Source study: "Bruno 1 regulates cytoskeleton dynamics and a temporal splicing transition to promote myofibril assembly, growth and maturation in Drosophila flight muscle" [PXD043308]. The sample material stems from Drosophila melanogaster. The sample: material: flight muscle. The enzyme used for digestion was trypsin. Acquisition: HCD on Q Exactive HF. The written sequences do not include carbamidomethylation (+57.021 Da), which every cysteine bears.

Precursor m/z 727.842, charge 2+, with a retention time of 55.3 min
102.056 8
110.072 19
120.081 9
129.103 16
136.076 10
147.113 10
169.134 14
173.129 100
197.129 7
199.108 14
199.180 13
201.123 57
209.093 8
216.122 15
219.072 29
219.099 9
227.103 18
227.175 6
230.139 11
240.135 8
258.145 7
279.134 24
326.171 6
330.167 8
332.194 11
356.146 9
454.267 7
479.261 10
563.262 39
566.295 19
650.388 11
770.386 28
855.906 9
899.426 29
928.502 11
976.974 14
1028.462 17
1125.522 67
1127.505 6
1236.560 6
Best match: SLEPEEGFSFGQK
P(correct): 0.99
Mods: none; Elemental formula: C65H95N15O23; Matched intensity: 68%; Bond coverage: 9 of 12; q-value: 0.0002; Measured neutral mass: 1453.669 Da
Explained peaks: [(102.056, "imm E"), (120.081, "imm F"), (129.103, "y1-H2O"), (147.113, "y1"), (173.129, "a2"), (199.108, "internal-EP-CO"), (201.123, "b2"), (209.093, "internal-EP-H2O"), (227.103, "internal-EP"), (258.145, "y2-NH3"), (330.167, "b3"), (332.194, "y3"), (356.146, "internal-EPE"), (479.261, "y4"), (563.262, "y10++"), (566.295, "y5"), (770.386, "y7"), (899.426, "y8"), (1028.462, "y9"), (1125.522, "y10"), (1236.560, "y11-H2O")]